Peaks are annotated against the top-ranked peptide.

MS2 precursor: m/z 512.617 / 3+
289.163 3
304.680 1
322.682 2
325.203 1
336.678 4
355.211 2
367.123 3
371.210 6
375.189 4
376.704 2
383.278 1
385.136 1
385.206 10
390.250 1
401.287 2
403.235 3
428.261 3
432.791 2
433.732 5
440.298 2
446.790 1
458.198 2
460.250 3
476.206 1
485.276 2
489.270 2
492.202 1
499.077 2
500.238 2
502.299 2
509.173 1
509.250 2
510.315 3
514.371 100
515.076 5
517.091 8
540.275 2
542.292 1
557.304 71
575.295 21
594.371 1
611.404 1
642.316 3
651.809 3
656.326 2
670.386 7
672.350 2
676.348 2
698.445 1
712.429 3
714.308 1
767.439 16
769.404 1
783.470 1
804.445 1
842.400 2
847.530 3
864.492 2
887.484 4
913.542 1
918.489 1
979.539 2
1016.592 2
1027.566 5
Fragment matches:
y4: 460.250
y5: 557.304
y6: 670.386
y7: 767.439
y8: 864.492
b4: 428.261
b5: 575.295
b6: 672.350
b6++: 336.678
b7: 769.404
b7++: 385.206
b8++: 433.732
b9: 979.539
y5-NH3: 540.275
internal-PPPLP: 502.299
Likeliest peptide: SLARM[Oxidation]PPPLPARVD
Assignment confidence: 0.99
Alternatives: none in contention
Theoretical neutral mass: 1534.8290 Da; Share of listed intensity explained: 42%; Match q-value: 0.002; Source protein: Glial fibrillary acidic protein (Cadr_000019499, A0A5N4D3W8); Protein positions: 67-80; Protein's organism: Camelus dromedarius; Order not shown by the fragments: S1-R4, A11-D14

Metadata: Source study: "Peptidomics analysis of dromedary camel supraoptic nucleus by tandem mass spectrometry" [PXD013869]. Species sampled: Camelus dromedarius. Conditions of this sample: run type: fraction series; material: supraoptic nucleus; setting: winter; extract: aqueous 2,5-dihydroxybenzoic acid extract, C18 HPLC fraction. No enzymatic digestion preceded the measurement of these peptides. The experiment used impact HD as its mass spectrometer.